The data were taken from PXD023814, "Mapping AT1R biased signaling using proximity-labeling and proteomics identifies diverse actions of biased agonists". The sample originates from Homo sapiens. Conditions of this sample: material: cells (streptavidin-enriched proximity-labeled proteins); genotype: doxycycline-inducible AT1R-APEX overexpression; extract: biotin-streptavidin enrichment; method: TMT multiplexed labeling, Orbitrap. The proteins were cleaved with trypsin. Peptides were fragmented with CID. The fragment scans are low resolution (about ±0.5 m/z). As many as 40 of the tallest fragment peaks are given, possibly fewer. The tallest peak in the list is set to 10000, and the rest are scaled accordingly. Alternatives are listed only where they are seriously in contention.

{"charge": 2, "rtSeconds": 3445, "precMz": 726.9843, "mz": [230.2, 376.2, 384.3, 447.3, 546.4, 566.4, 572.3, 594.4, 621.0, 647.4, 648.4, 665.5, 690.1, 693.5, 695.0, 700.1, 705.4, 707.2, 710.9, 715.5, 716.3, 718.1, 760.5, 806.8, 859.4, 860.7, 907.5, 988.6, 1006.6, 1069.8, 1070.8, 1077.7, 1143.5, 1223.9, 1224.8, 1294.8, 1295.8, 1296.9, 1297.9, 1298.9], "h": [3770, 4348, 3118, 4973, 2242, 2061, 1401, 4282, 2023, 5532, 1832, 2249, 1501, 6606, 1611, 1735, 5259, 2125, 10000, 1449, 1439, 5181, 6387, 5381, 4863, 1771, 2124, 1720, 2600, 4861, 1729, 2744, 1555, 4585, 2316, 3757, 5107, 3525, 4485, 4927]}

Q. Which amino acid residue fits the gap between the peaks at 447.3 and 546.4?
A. A gap of 99.1 fits valine (V), residue mass 99.1.

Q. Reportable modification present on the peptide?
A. Yes; a TMT 6/10/11-plex tag on the N-terminus and a TMT 6/10/11-plex tag on K10.

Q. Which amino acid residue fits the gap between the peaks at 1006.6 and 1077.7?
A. The distance between the peaks is 71.1, which fits the residue mass of alanine (A), 71.0.

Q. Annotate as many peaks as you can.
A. y1 = 376.2, y2 = 447.3, y3 = 546.4, y4 = 647.4, y5 = 760.5, y6 = 859.4, y8 = 1069.8, b2 = 384.3, b4 = 594.4, b5 = 693.5, b7 = 907.5, b8 = 1006.6, b9 = 1077.7, b8-H2O = 988.6, a4 = 566.4, precursor-H2O²⁺ = 718.1, y4 iso1 = 648.4, y8 iso1 = 1070.8

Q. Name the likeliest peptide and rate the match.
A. [TMT6plex]-PGPIVLTVAK[TMT6plex] - 99%